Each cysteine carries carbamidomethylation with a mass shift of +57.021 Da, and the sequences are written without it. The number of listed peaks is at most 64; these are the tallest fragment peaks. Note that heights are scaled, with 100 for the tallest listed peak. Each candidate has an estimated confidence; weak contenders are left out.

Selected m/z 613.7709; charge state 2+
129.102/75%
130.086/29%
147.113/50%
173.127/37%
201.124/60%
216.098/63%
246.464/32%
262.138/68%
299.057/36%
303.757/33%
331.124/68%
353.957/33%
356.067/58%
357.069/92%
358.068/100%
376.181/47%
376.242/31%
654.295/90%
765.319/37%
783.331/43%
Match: TNDLEMFNDK - 0.99
Mods: none; Formula: C51H79N13O20S; Calculated mass: 1225.5285 Da; Error: -1.0 ppm; Backbone bonds with an ion: 7 of 9; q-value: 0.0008; Measured neutral mass: 1225.527 Da; Order taken from the database: T1-N2, M6-F7
Fragment ions:
mz,ion
129.10,y1-H2O
130.09,y1-NH3
147.11,y1
216.10,b2
262.14,y2
331.12,b3
376.18,y3
654.30,y5
765.32,y6-H2O
783.33,y6

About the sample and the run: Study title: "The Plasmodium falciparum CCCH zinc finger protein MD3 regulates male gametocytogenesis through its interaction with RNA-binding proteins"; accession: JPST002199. Sample conditions: organism: Plasmodium falciparum. Digestion of the proteins employed trypsin. Peptides were fragmented with HCD.